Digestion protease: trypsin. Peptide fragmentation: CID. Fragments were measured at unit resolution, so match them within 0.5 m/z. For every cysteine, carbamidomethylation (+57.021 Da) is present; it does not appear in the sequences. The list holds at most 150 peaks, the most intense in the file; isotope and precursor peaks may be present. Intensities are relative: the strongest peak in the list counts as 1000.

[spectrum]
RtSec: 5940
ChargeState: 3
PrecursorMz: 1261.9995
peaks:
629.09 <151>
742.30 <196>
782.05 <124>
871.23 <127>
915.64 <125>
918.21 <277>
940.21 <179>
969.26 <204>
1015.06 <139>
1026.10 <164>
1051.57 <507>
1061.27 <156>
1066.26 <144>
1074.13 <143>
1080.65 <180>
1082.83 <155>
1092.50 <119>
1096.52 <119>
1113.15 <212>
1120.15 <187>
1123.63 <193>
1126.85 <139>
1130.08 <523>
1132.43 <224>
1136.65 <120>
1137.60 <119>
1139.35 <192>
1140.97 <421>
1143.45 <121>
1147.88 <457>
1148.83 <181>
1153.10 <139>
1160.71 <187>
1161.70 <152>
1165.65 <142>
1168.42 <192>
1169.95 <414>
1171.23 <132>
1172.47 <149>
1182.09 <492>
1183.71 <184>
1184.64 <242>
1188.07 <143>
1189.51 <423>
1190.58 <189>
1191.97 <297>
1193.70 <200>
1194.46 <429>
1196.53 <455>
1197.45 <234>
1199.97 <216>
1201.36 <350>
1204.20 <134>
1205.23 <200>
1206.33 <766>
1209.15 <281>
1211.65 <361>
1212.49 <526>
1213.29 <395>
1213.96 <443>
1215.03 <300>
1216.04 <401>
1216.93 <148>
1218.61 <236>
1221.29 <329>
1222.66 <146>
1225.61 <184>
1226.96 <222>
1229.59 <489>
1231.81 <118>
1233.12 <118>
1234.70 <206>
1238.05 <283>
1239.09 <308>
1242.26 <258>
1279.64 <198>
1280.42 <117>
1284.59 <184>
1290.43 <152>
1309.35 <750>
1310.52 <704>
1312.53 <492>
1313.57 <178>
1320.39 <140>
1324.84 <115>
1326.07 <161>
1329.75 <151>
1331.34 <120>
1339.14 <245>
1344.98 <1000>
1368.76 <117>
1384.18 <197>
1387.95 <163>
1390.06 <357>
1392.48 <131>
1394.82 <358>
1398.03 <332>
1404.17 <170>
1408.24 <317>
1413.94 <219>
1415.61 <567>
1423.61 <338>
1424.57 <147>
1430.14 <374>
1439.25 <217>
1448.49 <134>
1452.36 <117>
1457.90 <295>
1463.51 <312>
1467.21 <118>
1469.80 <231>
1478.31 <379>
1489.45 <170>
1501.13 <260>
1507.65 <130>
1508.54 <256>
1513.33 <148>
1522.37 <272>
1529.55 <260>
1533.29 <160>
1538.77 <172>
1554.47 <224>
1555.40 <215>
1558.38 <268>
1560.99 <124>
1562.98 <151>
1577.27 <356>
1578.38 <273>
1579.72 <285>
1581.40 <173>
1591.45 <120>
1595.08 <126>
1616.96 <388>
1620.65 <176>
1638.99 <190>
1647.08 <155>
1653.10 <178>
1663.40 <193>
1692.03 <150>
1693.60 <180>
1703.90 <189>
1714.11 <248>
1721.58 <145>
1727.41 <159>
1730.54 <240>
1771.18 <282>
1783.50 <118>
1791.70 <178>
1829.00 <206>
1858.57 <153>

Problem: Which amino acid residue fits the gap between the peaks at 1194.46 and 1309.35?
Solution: It works out to 114.89, which fits aspartate (D) (residue mass 115.03).

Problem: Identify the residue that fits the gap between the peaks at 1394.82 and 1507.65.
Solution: Here the gap is 112.83, a match for leucine or isoleucine (L/I) with its residue mass of 113.08.

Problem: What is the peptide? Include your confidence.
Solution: KPSPEELDQGIDPNSPLFQAILDNPVVQLGLTNPK, 99%

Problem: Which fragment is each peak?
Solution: [(1309.35, "b(12)"), (1310.52, "b(12) M+1"), (1194.46, "b(11)"), (1189.51, "y(22)(2+)"), (1394.82, "y(13)"), (1408.24, "b(26)(2+)"), (1457.90, "b(27)(2+)"), (1238.05, "y(23)(2+)"), (1714.11, "b(32)(2+)"), (1279.64, "y(12)"), (742.30, "y(7)"), (1663.40, "b(31)(2+)"), (1620.65, "y(15)"), (629.09, "y(6)"), (1692.03, "y(16)"), (1165.65, "y(11)"), (1507.65, "y(14)")]

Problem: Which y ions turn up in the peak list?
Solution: y6, y7, y11, y12, y13, y14, y15, y16, y22 and y23.

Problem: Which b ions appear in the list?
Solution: b11, b12, b26, b27, b31 and b32.